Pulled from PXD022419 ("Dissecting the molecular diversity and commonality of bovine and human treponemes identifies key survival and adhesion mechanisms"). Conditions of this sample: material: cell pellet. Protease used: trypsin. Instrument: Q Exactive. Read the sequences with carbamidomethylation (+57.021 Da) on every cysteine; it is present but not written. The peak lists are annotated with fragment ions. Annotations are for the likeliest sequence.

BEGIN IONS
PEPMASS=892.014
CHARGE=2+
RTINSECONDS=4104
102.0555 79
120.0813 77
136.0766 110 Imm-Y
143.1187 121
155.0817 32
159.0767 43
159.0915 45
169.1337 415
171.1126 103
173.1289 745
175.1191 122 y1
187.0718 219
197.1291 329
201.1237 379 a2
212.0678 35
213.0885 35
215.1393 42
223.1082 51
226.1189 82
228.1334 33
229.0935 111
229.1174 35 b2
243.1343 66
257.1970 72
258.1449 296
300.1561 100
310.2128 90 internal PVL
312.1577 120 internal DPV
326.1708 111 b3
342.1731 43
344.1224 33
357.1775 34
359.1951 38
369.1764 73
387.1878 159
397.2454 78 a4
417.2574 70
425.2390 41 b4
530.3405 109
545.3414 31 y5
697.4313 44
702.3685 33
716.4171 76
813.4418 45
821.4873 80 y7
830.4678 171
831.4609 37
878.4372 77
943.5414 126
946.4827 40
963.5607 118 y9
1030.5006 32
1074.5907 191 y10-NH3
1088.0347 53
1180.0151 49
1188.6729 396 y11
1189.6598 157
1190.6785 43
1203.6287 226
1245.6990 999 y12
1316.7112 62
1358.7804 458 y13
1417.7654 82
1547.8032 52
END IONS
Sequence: LDPVLGPQAALYSGIIR (prob. 0.99)
PTMs: none; Molecular formula: C82H135N21O23; Calculated mass: 1782.0040 Da; Explained intensity: 40%; Bond coverage: 9 of 16; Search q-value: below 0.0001; Observed mass: 1782.013 Da; Order not fixed by the main ion series: L1-D2, P7-Q8, L11-Y12, S13-I16
Probably co-isolated: SLGEIGINNNDETIEMINWINRK [z=3] - 258.1449 = b3, 387.1878 = b4, 417.2574 = y3, 530.3405 = y4, 716.4171 = y5, 830.4678 = y6, 943.5414 = y7, 1203.6287 = y9, 1316.7112 = y10, 1417.7654 = y11